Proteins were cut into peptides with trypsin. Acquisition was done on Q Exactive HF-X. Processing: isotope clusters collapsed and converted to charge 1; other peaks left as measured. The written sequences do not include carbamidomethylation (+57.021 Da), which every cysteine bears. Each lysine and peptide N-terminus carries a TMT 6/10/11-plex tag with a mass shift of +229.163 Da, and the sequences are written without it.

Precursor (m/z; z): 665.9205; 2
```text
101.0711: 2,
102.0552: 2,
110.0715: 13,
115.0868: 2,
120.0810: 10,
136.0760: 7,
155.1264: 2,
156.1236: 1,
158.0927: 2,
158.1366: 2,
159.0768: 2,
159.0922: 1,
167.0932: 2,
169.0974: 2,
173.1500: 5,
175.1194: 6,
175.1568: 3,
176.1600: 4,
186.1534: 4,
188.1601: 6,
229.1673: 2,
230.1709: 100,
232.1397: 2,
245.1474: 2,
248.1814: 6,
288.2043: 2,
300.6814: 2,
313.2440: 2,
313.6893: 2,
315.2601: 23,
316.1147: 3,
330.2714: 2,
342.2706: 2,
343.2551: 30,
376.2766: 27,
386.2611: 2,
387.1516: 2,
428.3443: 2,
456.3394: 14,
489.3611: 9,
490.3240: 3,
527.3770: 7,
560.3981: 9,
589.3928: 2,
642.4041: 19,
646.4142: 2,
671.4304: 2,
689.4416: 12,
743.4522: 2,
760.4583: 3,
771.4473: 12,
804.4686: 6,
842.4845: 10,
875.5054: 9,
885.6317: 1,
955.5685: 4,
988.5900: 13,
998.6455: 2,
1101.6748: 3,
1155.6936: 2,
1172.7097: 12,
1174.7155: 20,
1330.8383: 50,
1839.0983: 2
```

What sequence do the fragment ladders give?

With a charge of 2+, the precursor at m/z 665.9205 amounts to 1329.826 Da as a neutral molecule.

y series, C-terminal end first, starting from the mass of water plus a proton (19.018):
y1 376.2766: +357.2588 = K(+229.16)
y2 489.3611: +113.0845 = L/I
y3 560.3981: +71.0370 = A
y4 689.4416: +129.0435 = E
y5 804.4686: +115.0270 = D
y6 875.5054: +71.0368 = A
y7 988.5900: +113.0846 = L/I
Last y -> MH+ (whole peptide): 342.24 = L/I with the terminal +229.16

b-ion ladder, read starting at the N-terminus, from a single proton (1.007):
b1 343.2551: +342.2478 = L/I with the terminal +229.16
b2 456.3394: +113.0843 = L/I
b3 527.3770: +71.0376 = A
b4 642.4041: +115.0271 = D
b5 771.4473: +129.0432 = E
b6 842.4845: +71.0372 = A
b7 955.5685: +113.0840 = L/I
Difference between MH+ less water and the last b ion: 357.25 = K(+229.16)

matched_peptide = ILADEALK; calculated_mass = 1329.827 Da. These steps cannot tell L from I.

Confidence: 0.99
Ions assigned:
imm E: 102.06
intact tag: 230.17
a1: 315.26
ADE internal: 316.11
b1: 343.26
y1: 376.28
ADEA internal: 387.15
a2: 428.34
b2: 456.34
y2: 489.36
b3: 527.38
y3: 560.40
b4: 642.40
y4-18: 671.43
y4: 689.44
a5: 743.45
b5: 771.45
y5: 804.47
b6: 842.48
y6: 875.51
b7: 955.57
y7: 988.59
parent: 1330.84